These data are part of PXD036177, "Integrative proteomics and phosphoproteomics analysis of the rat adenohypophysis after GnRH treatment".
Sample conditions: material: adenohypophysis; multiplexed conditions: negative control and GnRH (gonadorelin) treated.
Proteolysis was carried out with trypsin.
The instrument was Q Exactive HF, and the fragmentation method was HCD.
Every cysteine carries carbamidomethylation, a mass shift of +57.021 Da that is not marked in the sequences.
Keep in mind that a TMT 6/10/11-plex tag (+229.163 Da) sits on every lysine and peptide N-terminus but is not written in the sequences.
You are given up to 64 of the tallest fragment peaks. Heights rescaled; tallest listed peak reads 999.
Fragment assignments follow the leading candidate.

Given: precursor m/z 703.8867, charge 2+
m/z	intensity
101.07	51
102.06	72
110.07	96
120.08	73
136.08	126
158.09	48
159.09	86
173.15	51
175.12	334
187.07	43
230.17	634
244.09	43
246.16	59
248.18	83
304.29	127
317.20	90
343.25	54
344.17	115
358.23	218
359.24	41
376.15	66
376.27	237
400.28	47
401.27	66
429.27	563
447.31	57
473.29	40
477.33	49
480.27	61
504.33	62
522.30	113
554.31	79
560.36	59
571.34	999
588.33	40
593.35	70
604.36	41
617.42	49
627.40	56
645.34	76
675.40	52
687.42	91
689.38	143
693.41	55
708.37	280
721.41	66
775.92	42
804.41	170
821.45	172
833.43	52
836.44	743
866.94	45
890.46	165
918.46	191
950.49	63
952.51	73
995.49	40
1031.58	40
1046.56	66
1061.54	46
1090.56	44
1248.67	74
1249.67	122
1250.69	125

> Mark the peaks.
101.07 is immonium Q; 136.08 is immonium Y; 158.09 is y1-NH3; 159.09 is immonium W; 175.12 is y1; 230.17 is whole tag; 317.20 is b1; 344.17 is y2-NH3; 480.27 is b2; 554.31 is y4-NH3; 571.34 is y4; 593.35 is b3; 721.41 is b4; 836.44 is b5; 1046.56 is b7; 1090.56 is y8

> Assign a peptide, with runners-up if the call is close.
* SYLQDPIWR [very high, 99%]
Probable co-eluting peptide: QAPYDNLNDKDQELGEYLAR [z=4] - 246.16 is y2; 359.24 is y3; 429.27 is b2; 522.30 is y4; 689.38 is b4; 708.37 is y6; 804.41 is b5; 821.45 is y7; 918.46 is b6; 950.49 is y8